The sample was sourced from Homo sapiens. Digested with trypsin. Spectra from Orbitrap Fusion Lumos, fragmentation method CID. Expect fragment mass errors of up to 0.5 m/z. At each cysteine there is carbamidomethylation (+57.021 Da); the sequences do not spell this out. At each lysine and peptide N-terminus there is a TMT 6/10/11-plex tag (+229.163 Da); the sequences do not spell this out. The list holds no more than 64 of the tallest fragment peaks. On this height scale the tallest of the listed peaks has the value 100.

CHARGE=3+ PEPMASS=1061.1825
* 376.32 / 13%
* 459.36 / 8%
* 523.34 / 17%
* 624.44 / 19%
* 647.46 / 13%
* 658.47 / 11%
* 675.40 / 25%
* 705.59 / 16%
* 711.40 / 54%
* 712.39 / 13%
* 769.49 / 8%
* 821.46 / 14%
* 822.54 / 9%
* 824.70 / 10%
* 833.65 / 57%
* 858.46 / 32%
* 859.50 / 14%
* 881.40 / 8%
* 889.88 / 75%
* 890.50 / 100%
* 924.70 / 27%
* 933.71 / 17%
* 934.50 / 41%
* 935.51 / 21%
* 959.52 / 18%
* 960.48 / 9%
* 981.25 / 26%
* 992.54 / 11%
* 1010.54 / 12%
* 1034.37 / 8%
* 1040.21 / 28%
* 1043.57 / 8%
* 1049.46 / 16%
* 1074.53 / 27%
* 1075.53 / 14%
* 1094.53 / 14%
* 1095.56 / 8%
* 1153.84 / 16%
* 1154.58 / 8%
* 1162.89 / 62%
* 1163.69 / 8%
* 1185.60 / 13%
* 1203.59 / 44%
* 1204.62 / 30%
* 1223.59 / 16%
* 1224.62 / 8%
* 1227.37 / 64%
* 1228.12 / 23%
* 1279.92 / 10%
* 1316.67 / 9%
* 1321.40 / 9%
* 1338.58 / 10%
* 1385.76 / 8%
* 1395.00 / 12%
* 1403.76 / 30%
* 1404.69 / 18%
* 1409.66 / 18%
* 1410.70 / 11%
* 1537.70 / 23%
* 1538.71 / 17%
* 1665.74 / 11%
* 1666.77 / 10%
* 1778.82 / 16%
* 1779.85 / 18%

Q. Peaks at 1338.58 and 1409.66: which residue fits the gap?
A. Observed 71.08, residue mass 71.04, matched to alanine (A).

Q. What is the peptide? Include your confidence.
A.
  ELADYLCEDAQQLSLEDTFSTM[+15.9949]K - confident

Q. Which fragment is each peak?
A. 376.32 y1; 523.34 y2; 624.44 y3; 658.47 b4; 711.40 y4; 712.39 y4 isotope; 769.49 b11 2+; 821.46 b5; 822.54 b5 isotope; 833.65 b12 2+; 858.46 y5; 859.50 y5 isotope; 889.88 b13 2+; 933.71 b14 2+; 934.50 b6; 935.51 b6 isotope; 959.52 y6; 960.48 y6 isotope; 1074.53 y7; 1075.53 y7 isotope; 1094.53 b7; 1095.56 b7 isotope; 1162.89 b18 2+; 1185.60 y8-H2O; 1203.59 y8; 1204.62 y8 isotope; 1223.59 b8; 1224.62 b8 isotope; 1227.37 b19-H2O 2+; 1279.92 b20 2+; 1316.67 y9; 1338.58 b9; 1385.76 y10-H2O; 1403.76 y10 or b22 2+; 1409.66 b10; 1410.70 b10 isotope; 1537.70 b11; 1538.71 b11 isotope; 1665.74 b12; 1666.77 b12 isotope; 1778.82 b13; 1779.85 b13 isotope

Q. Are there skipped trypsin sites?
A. None present.

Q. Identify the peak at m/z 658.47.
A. That's b4 at m/z 658.47, in other words the first 4 residues (ELAD), charge 1+.

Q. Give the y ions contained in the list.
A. y1, y2, y3, y4, y5, y6, y7, y8 and y9.

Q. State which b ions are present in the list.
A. b4, b5, b6, b7, b8, b9, b10, b11, b12, b13, b14, b18 and b20.